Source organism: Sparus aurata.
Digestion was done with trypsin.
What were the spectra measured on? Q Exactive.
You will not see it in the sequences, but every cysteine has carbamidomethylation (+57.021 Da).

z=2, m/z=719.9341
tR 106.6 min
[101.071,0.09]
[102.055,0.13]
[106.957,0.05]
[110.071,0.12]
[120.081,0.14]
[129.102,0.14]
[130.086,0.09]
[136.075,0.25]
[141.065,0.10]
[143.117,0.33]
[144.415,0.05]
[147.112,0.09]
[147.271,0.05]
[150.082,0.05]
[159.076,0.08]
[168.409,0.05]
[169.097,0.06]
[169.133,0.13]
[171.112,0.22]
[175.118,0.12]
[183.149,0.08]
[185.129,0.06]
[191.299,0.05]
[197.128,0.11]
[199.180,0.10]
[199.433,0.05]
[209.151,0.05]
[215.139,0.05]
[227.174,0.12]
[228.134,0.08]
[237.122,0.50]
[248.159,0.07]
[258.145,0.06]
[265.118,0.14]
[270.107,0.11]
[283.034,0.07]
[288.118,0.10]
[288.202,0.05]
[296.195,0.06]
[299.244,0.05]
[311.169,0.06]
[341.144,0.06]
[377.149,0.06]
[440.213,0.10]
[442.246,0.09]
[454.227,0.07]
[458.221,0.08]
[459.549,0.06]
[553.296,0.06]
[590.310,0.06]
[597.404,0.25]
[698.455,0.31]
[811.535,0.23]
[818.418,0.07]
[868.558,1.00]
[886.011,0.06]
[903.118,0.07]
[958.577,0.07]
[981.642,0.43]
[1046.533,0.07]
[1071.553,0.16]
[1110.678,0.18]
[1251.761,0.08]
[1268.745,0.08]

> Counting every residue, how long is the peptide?
It contains 14 residues.

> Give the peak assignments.
868.558: y8; 981.642: y9; 143.117: a2; 698.455: y6; 597.404: y5; 811.535: y7; 171.112: b2; 1110.678: y10; 102.055: imm(E); 169.133: internal-PV-CO; 227.174: internal-II; 175.118: y1; 270.107: internal-GTE-H2O; 197.128: internal-PV; 288.118: internal-GTE; 440.213: b5-H2O; 199.180: internal-II-CO; 141.065: internal-GT-H2O; 228.134: b3; 1268.745: y12; 159.076: internal-GT; 458.221: b5; 311.169: b4-H2O; 258.145: internal-VGT; 553.296: b6-H2O; 215.139: internal-IT; 288.202: y2

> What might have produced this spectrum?
AVGTELGITPVIIR (0.99)